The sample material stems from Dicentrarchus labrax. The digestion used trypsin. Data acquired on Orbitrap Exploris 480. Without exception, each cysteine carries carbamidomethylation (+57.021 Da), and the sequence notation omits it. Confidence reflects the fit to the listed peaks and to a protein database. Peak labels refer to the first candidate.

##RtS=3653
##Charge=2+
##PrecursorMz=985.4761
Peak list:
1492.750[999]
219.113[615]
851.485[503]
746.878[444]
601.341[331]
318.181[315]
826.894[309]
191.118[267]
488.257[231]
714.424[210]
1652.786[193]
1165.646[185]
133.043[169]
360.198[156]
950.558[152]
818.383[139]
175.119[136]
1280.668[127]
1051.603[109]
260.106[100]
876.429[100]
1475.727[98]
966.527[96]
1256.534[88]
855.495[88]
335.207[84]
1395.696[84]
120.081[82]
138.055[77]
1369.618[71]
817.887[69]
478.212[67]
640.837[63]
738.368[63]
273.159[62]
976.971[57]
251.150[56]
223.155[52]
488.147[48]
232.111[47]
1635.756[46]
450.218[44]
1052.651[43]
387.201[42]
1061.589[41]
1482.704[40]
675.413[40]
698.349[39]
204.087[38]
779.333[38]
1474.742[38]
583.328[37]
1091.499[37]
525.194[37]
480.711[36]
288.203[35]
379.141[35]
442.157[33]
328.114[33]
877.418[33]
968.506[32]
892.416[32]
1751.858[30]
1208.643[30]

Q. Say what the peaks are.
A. y1 (175.12); y3 (360.20); y4 (488.26); y5 (601.34); y6 (714.42); y7 (851.49); y8 (950.56); y9 (1051.60); y10 (1165.65); y10 2+ (583.33); y11 (1280.67); y11 2+ (640.84); y12 (1395.70); y12 2+ (698.35); y13 (1492.75); y13 2+ (746.88); y14 (1652.79); y14 2+ (826.89); y15 (1751.86); y15 2+ (876.43); b2 (219.11); b3 (318.18); b4 (478.21); b11 (1256.53); b12 (1369.62); b13 (1482.70); y13-H2O (1474.74); y13-NH3 (1475.73); y13-NH3 2+ (738.37); y14-NH3 (1635.76); y14-H2O 2+ (817.89); y14-NH3 2+ (818.38); a2 (191.12); a4 (450.22); precursor-NH3 2+ (976.97); internal-HI-CO (223.16); internal-VC-CO (232.11); internal-HI (251.15); internal-VC (260.11); internal-PDD (328.11); internal-PDDN (442.16); internal-CPDD (488.15); immonium F (120.08); immonium C(cam) (133.04)

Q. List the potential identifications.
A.
  AFVCPDDNTVHIIQGQR: confident, 99%

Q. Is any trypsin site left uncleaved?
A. None.

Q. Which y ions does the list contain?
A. y1, y3, y4, y5, y6, y7, y8, y9, y10, y11, y12, y13, y14 and y15.

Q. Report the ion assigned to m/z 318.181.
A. For m/z 318.181, the assignment is b3: the first 3 residues (AFV), charge 1+.